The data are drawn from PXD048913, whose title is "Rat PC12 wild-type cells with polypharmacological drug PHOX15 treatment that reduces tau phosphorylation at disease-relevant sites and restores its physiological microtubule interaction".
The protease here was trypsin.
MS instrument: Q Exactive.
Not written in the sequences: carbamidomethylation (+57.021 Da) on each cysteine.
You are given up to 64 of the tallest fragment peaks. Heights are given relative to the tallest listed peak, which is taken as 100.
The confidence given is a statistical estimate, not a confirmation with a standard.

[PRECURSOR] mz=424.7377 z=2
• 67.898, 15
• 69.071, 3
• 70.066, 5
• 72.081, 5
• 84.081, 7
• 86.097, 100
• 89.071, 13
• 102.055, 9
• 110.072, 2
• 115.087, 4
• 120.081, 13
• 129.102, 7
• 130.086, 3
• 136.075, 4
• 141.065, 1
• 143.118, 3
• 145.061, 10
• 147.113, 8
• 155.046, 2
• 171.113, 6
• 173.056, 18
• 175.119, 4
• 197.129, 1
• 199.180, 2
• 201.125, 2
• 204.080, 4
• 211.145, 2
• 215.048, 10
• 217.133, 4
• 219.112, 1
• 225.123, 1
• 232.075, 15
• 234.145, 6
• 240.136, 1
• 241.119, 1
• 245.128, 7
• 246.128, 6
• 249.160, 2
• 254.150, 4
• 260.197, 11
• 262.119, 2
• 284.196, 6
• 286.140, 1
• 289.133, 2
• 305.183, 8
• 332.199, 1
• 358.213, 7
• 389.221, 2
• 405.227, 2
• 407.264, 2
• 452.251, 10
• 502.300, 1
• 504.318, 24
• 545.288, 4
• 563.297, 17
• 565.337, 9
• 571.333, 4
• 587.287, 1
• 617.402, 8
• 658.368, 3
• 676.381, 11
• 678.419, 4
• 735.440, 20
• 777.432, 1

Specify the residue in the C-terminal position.
Lysine [K].

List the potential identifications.
ACIPFLK
Confidence in the match: very high, 99%
Alternative assignments: none in contention

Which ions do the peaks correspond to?
86.097,imm(L/I)
504.318,y4
232.075,b2
120.081,imm(F)
260.197,y2
617.402,y5
147.113,y1
245.128,int PF
358.213,int IPF
84.081,imm(K-NH3)
129.102,y1-H2O
70.066,imm(P)
204.080,a2
217.133,int PF-CO
130.086,y1-NH3
407.264,y3
211.145,int IP
389.221,y6 2+
777.432,y6
Likely co-fragmented peptide: IGILFASK, 2+, precursor 424.77. Ions: b2 171.113, y2 234.145, b3 284.196, y3 305.183, y4 452.251, y5 565.337, y6 678.419, y7 735.440